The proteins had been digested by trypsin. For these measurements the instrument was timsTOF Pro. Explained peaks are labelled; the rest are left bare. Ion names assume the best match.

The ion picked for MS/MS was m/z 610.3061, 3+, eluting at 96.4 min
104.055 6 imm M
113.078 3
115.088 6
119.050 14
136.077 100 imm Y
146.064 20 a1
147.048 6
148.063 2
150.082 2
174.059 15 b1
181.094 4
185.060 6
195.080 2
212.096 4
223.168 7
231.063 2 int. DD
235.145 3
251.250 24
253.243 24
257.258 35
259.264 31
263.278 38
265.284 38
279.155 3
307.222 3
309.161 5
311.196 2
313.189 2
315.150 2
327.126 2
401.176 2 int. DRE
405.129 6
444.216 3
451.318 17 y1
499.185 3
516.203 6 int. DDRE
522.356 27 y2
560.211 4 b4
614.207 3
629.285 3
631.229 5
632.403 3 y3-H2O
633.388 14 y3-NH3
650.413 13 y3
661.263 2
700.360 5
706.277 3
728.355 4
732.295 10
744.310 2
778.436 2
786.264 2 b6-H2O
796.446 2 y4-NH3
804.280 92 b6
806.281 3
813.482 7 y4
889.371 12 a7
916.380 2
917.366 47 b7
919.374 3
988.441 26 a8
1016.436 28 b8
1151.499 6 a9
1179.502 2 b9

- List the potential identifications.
  [+42.0106]-MDDREDLVYQAK[+304.2071]
How sure: 0.99

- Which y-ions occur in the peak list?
  y1, y2, y3 and y4.

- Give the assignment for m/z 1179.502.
  mz=1179.502; ion=b9; description=the first 9 residues (MDDREDLVY), charge 1+